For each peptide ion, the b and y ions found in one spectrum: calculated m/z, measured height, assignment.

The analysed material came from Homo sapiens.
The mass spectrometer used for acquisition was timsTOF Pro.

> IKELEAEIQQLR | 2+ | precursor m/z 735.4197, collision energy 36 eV
371.229(85) = b3; 484.313(95) = b4; 544.320(57) = y4; 613.356(40) = b5; 657.404(44) = y5; 684.393(14) = b6
786.447(43) = y6; 813.435(62) = b7; 857.484(80) = y7; 926.519(57) = b8; 986.527(100) = y8; 1099.611(62) = y9
1182.636(30) = b10; 1228.653(61) = y10

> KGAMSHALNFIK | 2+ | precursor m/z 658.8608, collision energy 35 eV
260.197(100) = y2; 521.308(48) = y4; 683.329(57) = b7; 705.429(82) = y6; 796.413(46) = b8; 842.488(31) = y7
929.520(54) = y8; 1057.525(26) = b10; 1170.609(34) = b11; 1188.619(40) = y11

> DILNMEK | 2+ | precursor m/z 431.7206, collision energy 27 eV
276.155(70) = y2; 407.196(67) = y3; 521.239(70) = y4; 634.323(100) = y5; 747.407(43) = y6